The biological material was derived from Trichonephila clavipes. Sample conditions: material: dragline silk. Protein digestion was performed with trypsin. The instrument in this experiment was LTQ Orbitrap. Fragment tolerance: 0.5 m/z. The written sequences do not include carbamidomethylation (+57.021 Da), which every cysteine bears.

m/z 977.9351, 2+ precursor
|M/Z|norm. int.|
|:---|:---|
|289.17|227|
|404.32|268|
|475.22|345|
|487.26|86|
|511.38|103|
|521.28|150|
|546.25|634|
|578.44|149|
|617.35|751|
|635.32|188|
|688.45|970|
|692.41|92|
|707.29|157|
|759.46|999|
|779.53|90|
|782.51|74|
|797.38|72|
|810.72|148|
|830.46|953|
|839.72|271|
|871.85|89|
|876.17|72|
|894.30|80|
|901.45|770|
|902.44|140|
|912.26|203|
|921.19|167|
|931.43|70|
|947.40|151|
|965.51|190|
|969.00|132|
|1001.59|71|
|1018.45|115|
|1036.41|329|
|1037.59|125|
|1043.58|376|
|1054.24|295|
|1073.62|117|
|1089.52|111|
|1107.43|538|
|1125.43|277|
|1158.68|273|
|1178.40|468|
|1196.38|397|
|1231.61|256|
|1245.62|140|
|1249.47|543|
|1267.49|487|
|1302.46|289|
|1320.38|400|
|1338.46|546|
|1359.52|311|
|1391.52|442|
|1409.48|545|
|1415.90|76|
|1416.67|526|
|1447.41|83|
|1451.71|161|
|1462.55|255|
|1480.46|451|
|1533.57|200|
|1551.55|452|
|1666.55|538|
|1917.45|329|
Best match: GGYGGFGGGSDAAAAAAAAADGGR
Reliability: secure
Molecular formula: C80H119N27O31; Calculated mass: 1953.8565 Da; Explained intensity: 87%; Bond coverage: 19 of 23; Protein match: Major ampullate spidroin 3B variant 1 (MaSp3B1, A0A8X6WL15); Location: 295-318; Organism: Trichonephila clavipes; Measured neutral mass: 1953.856 Da
What each peak is: {"289.17": "y3", "404.32": "y4", "475.22": "y5", "511.38": "a6", "521.28": "b6-H2O", "546.25": "y6", "617.35": "y7", "635.32": "b8-H2O", "688.45": "y8", "692.41": "b9-H2O", "759.46": "y9", "782.51": "y19++", "797.38": "b10", "810.72": "y20++", "830.46": "y10", "839.72": "y21++", "894.30": "b11-H2O", "901.45": "y11", "902.44": "y11 isotope", "912.26": "b11", "921.19": "y22++", "965.51": "b12-H2O", "969.00": "prec-H2O++", "1036.41": "b13-H2O", "1037.59": "b13-H2O isotope", "1043.58": "y13", "1054.24": "b13", "1107.43": "b14-H2O", "1125.43": "b14", "1158.68": "y14", "1178.40": "b15-H2O", "1196.38": "b15", "1245.62": "y15", "1249.47": "b16-H2O", "1267.49": "b16", "1302.46": "y16", "1338.46": "b17", "1359.52": "y17", "1391.52": "b18-H2O", "1409.48": "b18", "1416.67": "y18", "1462.55": "b19-H2O", "1480.46": "b19", "1533.57": "b20-H2O", "1551.55": "b20", "1666.55": "b21"}